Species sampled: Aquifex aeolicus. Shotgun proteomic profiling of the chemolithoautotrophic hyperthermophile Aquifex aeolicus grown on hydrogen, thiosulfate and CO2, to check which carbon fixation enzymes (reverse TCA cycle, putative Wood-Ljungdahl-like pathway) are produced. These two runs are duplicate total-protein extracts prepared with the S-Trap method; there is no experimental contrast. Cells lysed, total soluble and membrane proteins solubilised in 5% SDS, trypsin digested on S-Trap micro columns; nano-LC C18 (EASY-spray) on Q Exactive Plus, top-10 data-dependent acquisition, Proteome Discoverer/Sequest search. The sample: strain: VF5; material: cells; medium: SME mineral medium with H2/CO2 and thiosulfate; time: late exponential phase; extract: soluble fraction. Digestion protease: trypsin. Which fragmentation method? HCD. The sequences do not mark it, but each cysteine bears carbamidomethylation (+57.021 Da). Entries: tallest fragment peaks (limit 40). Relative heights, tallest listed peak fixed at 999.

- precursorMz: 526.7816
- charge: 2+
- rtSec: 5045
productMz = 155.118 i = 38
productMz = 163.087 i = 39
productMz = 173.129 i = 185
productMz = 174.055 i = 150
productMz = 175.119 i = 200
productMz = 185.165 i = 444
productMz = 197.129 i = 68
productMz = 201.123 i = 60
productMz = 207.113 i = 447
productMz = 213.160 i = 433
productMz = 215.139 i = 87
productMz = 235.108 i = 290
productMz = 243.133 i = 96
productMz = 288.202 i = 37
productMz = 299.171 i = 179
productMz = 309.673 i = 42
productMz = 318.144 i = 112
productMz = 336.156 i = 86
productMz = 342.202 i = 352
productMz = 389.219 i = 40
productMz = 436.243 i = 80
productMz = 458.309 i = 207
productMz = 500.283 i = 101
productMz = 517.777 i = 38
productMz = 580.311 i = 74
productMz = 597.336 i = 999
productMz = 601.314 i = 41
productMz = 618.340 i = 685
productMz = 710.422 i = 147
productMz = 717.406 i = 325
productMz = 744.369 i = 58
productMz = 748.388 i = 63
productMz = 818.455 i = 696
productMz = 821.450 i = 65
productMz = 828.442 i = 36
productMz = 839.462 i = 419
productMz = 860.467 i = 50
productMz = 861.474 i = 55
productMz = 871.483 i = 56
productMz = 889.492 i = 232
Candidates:
  YATVCGLLR (0.99)
Modified residues: only the fixed ones; Precursor mass error: +0.2 ppm; Bond coverage: 7 of 8; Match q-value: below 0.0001; From protein: Cell division protein FtsA (ftsA, O66808)
Explained peaks:
818.455 → y7
618.340 → y5
207.113 → a2
717.406 → y6
235.108 → b2
889.492 → y8
458.309 → y4
175.119 → y1
173.129 → TV-CO internal
318.144 → b3-H2O
336.156 → b3
436.243 → y8-H2O++
201.123 → TV internal
871.483 → y8-H2O
309.673 → y5++
601.314 → y5-NH3
517.777 → precursor-H2O++
288.202 → y2
Likely co-fragmented peptide: VLEIPPVER/2 at m/z 526.31, with b2 213.160, b3 342.202, y4 500.283, y5 597.336, y6 710.422, y7 839.462